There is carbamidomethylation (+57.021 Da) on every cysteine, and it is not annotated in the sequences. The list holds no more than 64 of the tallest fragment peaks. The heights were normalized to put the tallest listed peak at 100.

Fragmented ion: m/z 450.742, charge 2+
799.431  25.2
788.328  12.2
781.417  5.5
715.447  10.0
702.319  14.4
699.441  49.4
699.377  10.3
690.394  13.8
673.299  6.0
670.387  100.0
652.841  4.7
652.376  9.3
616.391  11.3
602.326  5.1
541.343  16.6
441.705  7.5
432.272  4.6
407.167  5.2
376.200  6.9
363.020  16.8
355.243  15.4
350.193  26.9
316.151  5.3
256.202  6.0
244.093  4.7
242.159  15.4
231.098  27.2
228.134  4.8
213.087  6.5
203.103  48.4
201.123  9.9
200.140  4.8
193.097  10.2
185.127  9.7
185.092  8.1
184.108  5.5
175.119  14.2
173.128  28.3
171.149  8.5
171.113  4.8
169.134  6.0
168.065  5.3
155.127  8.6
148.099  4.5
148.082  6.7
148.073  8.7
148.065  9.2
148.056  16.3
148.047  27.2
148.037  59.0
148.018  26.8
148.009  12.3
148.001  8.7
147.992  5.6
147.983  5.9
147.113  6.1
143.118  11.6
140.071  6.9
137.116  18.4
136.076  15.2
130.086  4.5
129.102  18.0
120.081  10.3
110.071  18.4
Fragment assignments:
ion	m/z
y1-H2O	137.116
y1	155.127
a2	203.103
b2-H2O	213.087
b2	231.098
y2	242.159
int ESV	316.151
y3	355.243
y5	541.343
y6-H2O	652.376
y6	670.387
y7-H2O	781.417
y7	799.431
Peptide: TEESVISK[+8.0142] (very high, 99%)
PTMs: a heavy SILAC label on K8
Formula: C31[13C]6H65N7[15N]2O16
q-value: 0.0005
Protein match: Glomulin (GLMN, Q92990)
Neutral mass: 899.469 Da

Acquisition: Taxonomy: Homo sapiens. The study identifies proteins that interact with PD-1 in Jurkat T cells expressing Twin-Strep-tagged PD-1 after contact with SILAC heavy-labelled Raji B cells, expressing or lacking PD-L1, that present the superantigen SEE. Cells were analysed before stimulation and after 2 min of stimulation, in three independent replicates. Sample conditions: strain: Jurkat T cells with heavy-labelled Raji B cells; material: PD-1-OST affinity-purified complexes from cell lysate; extract: Strep-Tactin affinity purification. Enzyme: trypsin. Instrument: Orbitrap Fusion Lumos. The software merged each recognised isotope cluster into one peak at charge 1.